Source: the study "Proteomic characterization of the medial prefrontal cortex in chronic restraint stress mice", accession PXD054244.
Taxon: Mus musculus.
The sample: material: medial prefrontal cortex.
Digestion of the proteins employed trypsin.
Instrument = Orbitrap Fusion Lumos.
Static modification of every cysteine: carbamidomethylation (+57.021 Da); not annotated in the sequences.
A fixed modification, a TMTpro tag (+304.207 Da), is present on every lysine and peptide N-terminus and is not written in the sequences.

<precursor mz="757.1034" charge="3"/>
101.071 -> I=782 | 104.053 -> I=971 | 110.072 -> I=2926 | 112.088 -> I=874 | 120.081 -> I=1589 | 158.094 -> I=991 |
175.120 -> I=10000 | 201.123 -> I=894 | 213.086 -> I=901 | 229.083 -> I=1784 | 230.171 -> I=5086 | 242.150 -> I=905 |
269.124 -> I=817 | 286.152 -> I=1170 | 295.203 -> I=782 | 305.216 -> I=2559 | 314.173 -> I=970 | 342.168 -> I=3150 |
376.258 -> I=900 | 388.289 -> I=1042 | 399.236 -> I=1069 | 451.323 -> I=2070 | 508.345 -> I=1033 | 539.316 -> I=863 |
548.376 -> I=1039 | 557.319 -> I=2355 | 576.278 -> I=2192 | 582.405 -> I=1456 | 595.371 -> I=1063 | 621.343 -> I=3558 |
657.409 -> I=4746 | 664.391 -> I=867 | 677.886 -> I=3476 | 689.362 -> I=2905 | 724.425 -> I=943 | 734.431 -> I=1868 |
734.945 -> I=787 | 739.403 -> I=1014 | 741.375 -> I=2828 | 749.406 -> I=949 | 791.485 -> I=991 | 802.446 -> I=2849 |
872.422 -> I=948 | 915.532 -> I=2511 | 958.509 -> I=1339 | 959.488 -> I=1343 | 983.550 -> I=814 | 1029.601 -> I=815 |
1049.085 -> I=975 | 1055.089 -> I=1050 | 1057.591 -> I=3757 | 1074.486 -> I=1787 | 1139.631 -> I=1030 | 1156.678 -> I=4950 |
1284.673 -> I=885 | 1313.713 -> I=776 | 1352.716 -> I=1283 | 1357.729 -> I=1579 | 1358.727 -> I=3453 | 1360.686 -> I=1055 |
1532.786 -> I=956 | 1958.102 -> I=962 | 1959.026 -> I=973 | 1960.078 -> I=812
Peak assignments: y1 (175.120), y10 (1156.678), b5++ (621.343), b6++ (677.886), y6 (689.362), y7 (802.446), cleaved tag (305.216), y8 (915.532), b4++ (557.319), y5 (576.278), b7++ (734.431), y1-NH3 (158.094), y13 (1532.786), immonium R-NH3 (112.088), immonium Q (101.071)
Rank 1: KCTDQLLLLGQTDR, 99%
Modified residues: only the fixed ones; Molecular formula: C85[13C]14H171N23[15N]4O30S; Error: +5.6 ppm; Share of listed intensity explained: 38%; Observed mass: 2268.288 Da; Residues whose order the peaks leave open: C2-D4, G10-D13
Apparently also in the isolation window: AYSDMSDLTEEESGK [z=3] - y1 (451.323), y2 (508.345), b2 (539.316), y4 (724.425), b4 (741.375), b5 (872.422), b7 (1074.486)